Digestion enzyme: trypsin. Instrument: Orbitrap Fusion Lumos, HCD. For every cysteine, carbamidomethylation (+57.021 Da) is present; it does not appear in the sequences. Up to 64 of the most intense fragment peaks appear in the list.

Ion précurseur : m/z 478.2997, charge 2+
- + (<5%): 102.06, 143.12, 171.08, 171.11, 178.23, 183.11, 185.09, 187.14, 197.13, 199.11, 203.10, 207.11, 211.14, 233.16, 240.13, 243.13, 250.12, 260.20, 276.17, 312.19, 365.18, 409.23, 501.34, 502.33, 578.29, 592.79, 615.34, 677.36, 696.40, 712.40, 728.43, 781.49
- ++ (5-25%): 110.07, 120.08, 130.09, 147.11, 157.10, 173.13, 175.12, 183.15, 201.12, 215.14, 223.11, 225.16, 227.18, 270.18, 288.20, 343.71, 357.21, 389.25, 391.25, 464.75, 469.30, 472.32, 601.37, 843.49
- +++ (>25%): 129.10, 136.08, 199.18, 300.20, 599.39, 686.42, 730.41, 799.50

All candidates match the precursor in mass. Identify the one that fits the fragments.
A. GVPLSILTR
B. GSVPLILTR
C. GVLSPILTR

Answer: C, GVLSPILTR. Matched fragment ions of the b and y series: 7 for A, 5 for B and 12 for C.

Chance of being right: 0.99
Peak annotations: 129.10 a2; 157.10 b2; 173.13 internal LS-CO; 175.12 y1; 183.11 internal LS-H2O; 183.15 internal PI-CO; 185.09 internal SP; 187.14 internal LT-CO; 197.13 internal LT-H2O; 199.18 internal IL-CO; 201.12 internal LS; 211.14 internal PI; 215.14 internal LT; 227.18 internal IL; 270.18 b3; 276.17 y2; 300.20 y5++; 343.71 y6++; 357.21 b4; 389.25 y3; 391.25 y7-H2O++; 469.30 prec-H2O++; 502.33 y4; 599.39 y5; 686.42 y6; 799.50 y7